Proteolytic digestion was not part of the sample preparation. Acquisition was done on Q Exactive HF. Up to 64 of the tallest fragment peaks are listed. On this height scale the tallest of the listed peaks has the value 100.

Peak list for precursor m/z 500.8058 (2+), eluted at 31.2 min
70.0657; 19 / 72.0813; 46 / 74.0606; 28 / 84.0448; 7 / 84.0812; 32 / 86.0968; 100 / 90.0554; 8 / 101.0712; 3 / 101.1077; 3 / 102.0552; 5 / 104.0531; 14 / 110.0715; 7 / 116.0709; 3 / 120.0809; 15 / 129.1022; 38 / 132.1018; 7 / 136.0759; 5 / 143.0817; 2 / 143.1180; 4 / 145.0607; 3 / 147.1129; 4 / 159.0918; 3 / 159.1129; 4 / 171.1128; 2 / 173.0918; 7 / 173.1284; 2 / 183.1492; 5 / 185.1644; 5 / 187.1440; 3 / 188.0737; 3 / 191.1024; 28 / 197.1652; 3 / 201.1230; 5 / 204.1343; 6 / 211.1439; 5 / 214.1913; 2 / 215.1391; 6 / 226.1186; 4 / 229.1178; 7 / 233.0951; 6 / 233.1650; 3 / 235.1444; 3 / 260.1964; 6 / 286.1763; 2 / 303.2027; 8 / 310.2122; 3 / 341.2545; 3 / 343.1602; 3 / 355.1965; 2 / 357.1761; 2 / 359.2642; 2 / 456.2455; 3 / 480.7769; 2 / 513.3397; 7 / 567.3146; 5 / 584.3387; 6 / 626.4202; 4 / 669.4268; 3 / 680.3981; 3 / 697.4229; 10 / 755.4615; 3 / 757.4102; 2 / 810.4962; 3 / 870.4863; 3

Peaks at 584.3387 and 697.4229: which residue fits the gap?
The observed gap, 113.0842, agrees with the residue mass of leucine or isoleucine (L/I), 113.0841.

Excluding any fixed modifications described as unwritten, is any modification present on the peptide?
No, nothing to report.

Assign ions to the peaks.
90.0554 y1+ +A; 191.1024 y2+ +T; 341.2545 b3+ +KLV; 584.3387 b5+ +EN; 697.4229 b6+ +L; 173.0918 y2-H2O+; 286.1763 y3-H2O+; 567.3146 b5-NH3+; 680.3981 b6-NH3+; 101.1077 a1+; 214.1913 a2+; 669.4268 a6+; 187.1440 LT-CO internal; 201.1230 VE-CO internal; 215.1391 LT internal; 229.1178 VE internal; 343.1602 VEN internal; 357.1761 ENL internal; 456.2455 LVEN internal; 72.0813 immonium V; 74.0606 immonium T; 84.0448 immonium E-H2O; 84.0812 immonium K-NH3; 86.0968 immonium L/I; 102.0552 immonium E

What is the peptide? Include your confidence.
1. KLVENLLTA | 0.99

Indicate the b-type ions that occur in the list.
b3, b5 and b6.

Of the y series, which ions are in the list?
y1 and y2.